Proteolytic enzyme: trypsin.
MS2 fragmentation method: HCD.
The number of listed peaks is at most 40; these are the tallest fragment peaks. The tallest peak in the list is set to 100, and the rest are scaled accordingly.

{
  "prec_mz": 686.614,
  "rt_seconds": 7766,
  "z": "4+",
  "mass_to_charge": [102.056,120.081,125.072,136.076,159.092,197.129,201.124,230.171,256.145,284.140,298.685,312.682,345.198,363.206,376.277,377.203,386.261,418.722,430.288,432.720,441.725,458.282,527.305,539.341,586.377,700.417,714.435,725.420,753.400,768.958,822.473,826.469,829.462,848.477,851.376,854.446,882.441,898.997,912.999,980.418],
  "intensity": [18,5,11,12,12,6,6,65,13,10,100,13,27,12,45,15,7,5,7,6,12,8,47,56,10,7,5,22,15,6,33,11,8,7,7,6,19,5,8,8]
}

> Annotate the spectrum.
[(376.277, "y1"), (539.341, "y2"), (725.420, "y3"), (822.473, "y4"), (345.198, "b1"), (458.282, "b2"), (851.376, "b5"), (980.418, "b6"), (527.305, "b3-H3PO4"), (753.400, "b5-H3PO4"), (882.441, "b6-H3PO4"), (430.288, "a2"), (256.145, "internal PW-CO"), (284.140, "internal PW"), (586.377, "internal DLK[TMT6plex]"), (700.417, "internal DLK[TMT6plex]N"), (714.435, "internal LK[TMT6plex]NE"), (102.056, "immonium E"), (136.076, "immonium Y"), (159.092, "immonium W"), (230.171, "whole tag")]

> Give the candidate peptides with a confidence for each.
1. [TMT6plex]-DIS[Phospho]PEEIDLK[TMT6plex]NEPWYK[TMT6plex]	99%

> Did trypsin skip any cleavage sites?
Missed after K10; count 1.

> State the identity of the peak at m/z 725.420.
The ion y3 accounts for m/z 725.420: the last 3 residues (WYK), charge 1+.

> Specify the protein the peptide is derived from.
Sorbin and SH3 domain-containing protein 1 (Sorbs1, Q62417), residues 343 to 358.